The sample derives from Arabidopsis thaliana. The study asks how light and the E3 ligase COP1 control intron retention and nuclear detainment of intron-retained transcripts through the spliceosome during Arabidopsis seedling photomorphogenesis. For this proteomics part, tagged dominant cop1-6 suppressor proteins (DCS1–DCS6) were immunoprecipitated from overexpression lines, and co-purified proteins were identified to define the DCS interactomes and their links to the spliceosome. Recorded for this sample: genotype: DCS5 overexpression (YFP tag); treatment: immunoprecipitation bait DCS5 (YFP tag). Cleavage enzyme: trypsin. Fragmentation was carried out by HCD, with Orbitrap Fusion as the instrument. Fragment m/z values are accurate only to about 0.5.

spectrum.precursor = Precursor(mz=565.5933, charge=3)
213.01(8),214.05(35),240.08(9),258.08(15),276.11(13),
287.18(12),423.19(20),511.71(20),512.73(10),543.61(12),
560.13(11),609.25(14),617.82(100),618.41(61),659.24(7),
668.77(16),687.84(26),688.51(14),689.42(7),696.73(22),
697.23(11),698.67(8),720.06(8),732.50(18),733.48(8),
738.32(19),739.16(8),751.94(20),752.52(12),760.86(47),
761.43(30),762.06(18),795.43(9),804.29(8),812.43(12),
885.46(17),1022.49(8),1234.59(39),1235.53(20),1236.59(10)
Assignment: SSGAGTPDHFSEVFEK
How sure: 98%
Mods: none; Elemental formula: C74H107N19O27; Calculated mass: 1693.7584 Da; Explained intensity: 66%; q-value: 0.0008; Measured neutral mass: 1693.758 Da; Specificity: one end was not made by the enzyme; Residues whose order the peaks leave open: P7-D8, S11-V13, E15-K16
Marked peaks:
213.01(8) ?,214.05(35) b3-H2O,240.08(9) ?,258.08(15) y2-H2O,276.11(13) y2,
287.18(12) ?,423.19(20) y3,511.71(20) y8^2+,512.73(10) ?,543.61(12) ?,
560.13(11) ?,609.25(14) y10-NH3^2+ or y10-H2O^2+,617.82(100) y10^2+,618.41(61) ?,659.24(7) y11-H2O^2+,
668.77(16) y11^2+,687.84(26) y12-H2O^2+,688.51(14) ?,689.42(7) ?,696.73(22) y12^2+,
697.23(11) ?,698.67(8) ?,720.06(8) ?,732.50(18) y13^2+,733.48(8) ?,
738.32(19) y6,739.16(8) y6 isotope,751.94(20) y14-H2O^2+,752.52(12) ?,760.86(47) y14^2+,
761.43(30) ?,762.06(18) ?,795.43(9) y15-H2O^2+,804.29(8) y15^2+,812.43(12) ?,
885.46(17) y7,1022.49(8) y8,1234.59(39) y10,1235.53(20) y10 isotope,1236.59(10) ?